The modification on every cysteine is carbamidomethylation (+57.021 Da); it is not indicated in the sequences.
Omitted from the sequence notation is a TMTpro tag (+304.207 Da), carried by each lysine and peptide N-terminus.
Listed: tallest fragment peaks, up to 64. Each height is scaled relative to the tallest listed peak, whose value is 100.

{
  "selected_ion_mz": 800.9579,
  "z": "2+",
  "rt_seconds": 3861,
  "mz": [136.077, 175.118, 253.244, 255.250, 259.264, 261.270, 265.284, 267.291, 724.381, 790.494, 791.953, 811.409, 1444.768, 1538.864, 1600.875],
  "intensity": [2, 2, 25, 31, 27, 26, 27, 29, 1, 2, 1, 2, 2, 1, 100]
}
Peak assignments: 790.494 is y4, 724.381 is b5, 811.409 is b6, 791.953 is precursor-H2O++
Top candidate: SSSASSPELK
Confidence: 60%
Close rivals: something else (confidence 40%)
Neutral mass: 1599.901 Da

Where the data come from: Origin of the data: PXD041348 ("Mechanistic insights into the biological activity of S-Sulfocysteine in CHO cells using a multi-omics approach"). Biological source: Cricetulus griseus. Recorded for this sample: run type: fraction series; strain: CHO-K1 GS; material: cells; extract: tryptic peptides, high pH reversed-phase fraction; fraction: fraction 2. Protease for the digest: trypsin. Instrument | timsTOF Pro.